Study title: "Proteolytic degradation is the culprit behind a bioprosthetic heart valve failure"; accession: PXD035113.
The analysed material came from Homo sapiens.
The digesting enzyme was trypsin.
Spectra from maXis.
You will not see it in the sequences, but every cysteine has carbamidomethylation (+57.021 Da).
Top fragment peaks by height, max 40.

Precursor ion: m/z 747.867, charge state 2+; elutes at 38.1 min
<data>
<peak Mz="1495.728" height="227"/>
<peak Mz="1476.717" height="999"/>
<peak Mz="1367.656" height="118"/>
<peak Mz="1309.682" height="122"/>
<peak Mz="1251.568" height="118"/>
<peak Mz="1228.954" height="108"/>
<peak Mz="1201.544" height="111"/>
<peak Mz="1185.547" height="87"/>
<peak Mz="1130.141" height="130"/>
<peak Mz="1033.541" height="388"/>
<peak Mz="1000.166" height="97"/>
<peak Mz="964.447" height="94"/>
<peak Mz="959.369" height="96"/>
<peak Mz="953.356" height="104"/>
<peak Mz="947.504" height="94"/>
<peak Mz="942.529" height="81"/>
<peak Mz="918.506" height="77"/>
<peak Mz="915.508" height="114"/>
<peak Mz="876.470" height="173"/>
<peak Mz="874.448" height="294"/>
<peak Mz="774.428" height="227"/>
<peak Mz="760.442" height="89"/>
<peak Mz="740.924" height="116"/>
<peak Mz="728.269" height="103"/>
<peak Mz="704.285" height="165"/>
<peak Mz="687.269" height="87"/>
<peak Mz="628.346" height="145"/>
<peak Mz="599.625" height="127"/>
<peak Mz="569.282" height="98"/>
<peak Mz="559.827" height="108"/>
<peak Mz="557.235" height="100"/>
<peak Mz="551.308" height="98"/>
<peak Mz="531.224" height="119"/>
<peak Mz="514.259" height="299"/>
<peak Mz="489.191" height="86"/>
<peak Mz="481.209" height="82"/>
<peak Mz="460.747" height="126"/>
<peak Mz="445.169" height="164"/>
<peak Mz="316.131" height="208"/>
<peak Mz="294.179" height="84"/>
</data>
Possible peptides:
  QGFESATFLGYFK (moderate, 80%)
Labelled peaks:
294.179 → y2
316.131 → b3-NH3
445.169 → b4-NH3
514.259 → y4
531.224 → b5-H2O
704.285 → b7-NH3
774.428 → y6
964.447 → b9-NH3
1033.541 → y9
1201.544 → b11